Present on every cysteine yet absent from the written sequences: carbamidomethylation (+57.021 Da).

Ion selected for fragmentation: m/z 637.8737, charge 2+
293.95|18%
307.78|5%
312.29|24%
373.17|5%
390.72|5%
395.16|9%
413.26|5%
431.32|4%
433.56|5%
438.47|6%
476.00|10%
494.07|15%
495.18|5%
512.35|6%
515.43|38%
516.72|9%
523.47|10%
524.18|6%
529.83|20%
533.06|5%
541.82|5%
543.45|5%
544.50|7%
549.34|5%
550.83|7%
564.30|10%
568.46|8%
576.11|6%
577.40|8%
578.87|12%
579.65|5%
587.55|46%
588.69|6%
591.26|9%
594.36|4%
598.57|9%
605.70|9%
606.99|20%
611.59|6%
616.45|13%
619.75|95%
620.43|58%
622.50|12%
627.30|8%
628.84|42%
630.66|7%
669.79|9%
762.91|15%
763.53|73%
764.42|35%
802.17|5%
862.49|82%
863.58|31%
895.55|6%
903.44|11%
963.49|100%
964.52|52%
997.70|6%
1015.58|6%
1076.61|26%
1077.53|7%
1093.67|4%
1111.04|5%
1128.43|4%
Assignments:
312.29	b3
395.16	b4-18
413.26	b4
512.35	b5
529.83	y9-18^2+
587.55	y10^2+
616.45	y5
628.84	precursor-18^2+
763.53	y6
764.42	y6 M+1
862.49	y7
863.58	y7 M+1
963.49	y8
964.52	y8 M+1
997.70	b9-18
1015.58	b9
1076.61	y9
1077.53	y9 M+1
Possible peptides:
1. TPLTVFNELIK, probability 99%
Mods: none; Molecular formula: C60H99N13O17; Mass error: +3.7 ppm; Explained intensity: 53%; Organism: Trypanosoma brucei

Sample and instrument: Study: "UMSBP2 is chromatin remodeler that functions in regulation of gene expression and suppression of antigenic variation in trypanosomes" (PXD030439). Taxonomy: Trypanosoma brucei. Recorded for this sample: material: cell lysate; treatment: affinity pull-down with TbUMSBP2 bait; extract: high-salt eluate, SDS-PAGE gel band, tryptic digest. For digestion, trypsin was used. Precursors were fragmented using CID; instrument: LTQ Orbitrap. MS2 resolution: low (0.5 m/z tolerance).